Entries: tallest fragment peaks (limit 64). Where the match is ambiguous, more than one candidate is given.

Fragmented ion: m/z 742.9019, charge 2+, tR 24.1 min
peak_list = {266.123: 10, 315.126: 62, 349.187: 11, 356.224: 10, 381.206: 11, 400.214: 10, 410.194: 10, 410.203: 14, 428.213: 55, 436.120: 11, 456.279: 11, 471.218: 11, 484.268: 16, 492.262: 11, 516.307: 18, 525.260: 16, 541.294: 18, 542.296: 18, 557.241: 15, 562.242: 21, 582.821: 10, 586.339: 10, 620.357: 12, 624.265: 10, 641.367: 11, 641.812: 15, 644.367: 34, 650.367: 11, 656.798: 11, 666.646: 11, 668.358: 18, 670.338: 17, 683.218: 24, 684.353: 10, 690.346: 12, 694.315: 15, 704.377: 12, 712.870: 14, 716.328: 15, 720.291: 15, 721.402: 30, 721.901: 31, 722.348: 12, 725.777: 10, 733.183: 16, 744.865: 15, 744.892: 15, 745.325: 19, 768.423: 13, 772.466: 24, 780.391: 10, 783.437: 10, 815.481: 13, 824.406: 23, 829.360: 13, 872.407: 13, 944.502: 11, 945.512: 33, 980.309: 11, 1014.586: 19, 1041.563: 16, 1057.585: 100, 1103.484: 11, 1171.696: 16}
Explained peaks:
  315.126 b3
  400.214 a4
  410.203 b4-H2O
  428.213 b4
  516.307 y4
  541.294 b5
  641.367 y10-NH3(2+)
  644.367 y5
  670.338 b6
  815.481 y6
  824.406 b7-NH3
  944.502 y7
  1057.585 y8
Best candidate: DAQILEK[+43.0058]QQIQK, 90%
Mods: carbamylation on K7
Molecular formula: C63H109N19O22

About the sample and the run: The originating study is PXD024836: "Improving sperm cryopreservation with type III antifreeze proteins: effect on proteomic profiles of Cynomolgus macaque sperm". Sample details: organism: Macaca fascicularis; material: sperm. The sample was digested using trypsin. The experiment used timsTOF Pro as its mass spectrometer.